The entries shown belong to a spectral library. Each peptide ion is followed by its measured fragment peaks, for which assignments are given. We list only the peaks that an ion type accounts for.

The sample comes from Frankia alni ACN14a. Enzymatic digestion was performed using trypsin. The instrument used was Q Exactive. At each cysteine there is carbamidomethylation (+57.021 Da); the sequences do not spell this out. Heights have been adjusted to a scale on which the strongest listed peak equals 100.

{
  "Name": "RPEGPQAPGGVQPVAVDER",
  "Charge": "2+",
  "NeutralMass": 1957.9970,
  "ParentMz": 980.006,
  "peak_mz": [157.108, 175.119, 254.161, 287.133, 304.161, 383.204, 419.189, 587.804, 736.375, 751.390, 971.004, 971.497, 1174.596, 1576.810, 1655.851, 1705.852, 1784.894, 1785.876, 1802.896],
  "relInt": [3, 22, 15, 2, 100, 17, 2, 2, 4, 4, 43, 87, 12, 16, 66, 8, 7, 9, 7],
  "ann": ["y1-H2O", "y1", "b2", "y2-NH3", "y2", "b3", "y3", "b12^2", "b7", "y15-H2O^2", "prec-H2O^2", "prec-NH3^2", "b12", "y16", "b17", "y17", "b18", "y18-NH3", "y18"]
}
P(correct): 99%

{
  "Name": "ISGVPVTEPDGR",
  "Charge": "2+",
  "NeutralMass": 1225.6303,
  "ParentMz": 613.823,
  "peak_mz": [86.097, 169.134, 173.128, 175.119, 183.113, 197.129, 201.124, 232.141, 240.134, 244.129, 258.145, 298.176, 329.219, 357.213, 426.715, 427.208, 435.719, 444.220, 573.265, 674.311, 773.381, 852.416, 853.413, 870.432, 1026.518, 1113.557],
  "relInt": [14, 12, 6, 3, 2, 8, 15, 18, 31, 5, 25, 2, 36, 6, 3, 3, 19, 12, 3, 18, 6, 1, 3, 100, 4, 3],
  "ann": ["imm(L/I)", "int(VP-CO)", "a2", "y1", "b2-H2O", "int(VP)", "b2", "y2", "b3-H2O", "int(SGV)", "b3", "int(PVT)", "a4", "b4", "y8-H2O^2", "y8-NH3^2", "y8^2", "y4", "y5", "y6", "y7", "y8-H2O", "y8-NH3", "y8", "y10", "y11"]
}
P(correct): 99%